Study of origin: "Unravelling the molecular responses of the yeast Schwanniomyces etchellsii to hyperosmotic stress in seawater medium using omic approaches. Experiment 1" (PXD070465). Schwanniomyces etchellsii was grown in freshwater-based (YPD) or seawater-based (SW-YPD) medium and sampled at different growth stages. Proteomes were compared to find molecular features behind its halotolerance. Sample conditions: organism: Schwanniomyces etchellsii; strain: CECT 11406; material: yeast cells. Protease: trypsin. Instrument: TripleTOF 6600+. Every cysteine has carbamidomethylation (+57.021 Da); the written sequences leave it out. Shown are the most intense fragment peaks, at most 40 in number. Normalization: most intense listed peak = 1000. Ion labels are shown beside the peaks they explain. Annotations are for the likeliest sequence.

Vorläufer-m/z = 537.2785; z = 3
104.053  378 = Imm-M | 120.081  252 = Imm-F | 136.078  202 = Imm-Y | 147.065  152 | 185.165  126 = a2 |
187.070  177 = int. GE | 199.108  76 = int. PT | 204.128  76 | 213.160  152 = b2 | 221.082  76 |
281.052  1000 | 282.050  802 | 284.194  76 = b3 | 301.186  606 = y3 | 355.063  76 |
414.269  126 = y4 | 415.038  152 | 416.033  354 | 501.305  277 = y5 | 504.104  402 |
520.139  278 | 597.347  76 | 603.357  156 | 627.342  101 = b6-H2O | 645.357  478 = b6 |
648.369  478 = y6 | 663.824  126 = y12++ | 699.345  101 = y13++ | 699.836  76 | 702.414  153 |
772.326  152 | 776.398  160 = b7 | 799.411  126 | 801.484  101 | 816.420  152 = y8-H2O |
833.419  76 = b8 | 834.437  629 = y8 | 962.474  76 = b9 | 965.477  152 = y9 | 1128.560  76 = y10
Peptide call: VLAPTYMGEFSLPGK (confidence 90%)
Mods: none
Chemical formula: C75H116N16O21S
Mass error: -5.3 ppm
Matched intensity: 55%
Bonds covered: 10 of 14
Observed mass: 1608.814 Da